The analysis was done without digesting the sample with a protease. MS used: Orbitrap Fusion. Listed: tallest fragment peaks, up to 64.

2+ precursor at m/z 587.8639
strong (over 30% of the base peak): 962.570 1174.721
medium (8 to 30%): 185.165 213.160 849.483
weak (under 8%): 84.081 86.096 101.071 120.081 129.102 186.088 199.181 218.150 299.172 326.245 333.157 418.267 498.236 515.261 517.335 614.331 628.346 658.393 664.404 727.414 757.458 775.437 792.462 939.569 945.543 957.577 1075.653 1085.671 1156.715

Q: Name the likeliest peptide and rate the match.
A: VLLGQFVSIKA [high]

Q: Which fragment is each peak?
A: 84.08 imm(K-17), 86.10 imm(L/I), 101.07 imm(Q), 120.08 imm(F), 185.17 a2, 186.09 int GQ, 213.16 b2, 218.15 y2, 299.17 int LGQ, 326.25 b3, 333.16 int GQF, 418.27 y4, 517.34 y5, 658.39 b6, 664.40 y6, 757.46 b7, 775.44 y7-17, 792.46 y7, 849.48 y8, 939.57 b9-18, 945.54 y9-17, 957.58 b9, 962.57 y9, 1075.65 y10, 1085.67 b10, 1174.72 parent

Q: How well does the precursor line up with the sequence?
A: The theoretical value, m/z 587.8633, yields a relative error of +0.9 ppm.

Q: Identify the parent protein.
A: Collagen alpha-2(V) chain (COL5A2, P05997), residues 16 to 26.

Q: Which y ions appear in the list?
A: y2, y4, y5, y6, y7, y8, y9 and y10.

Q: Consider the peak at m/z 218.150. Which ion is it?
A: The ion y2 accounts for m/z 218.150: the last 2 residues (KA), charge 1+.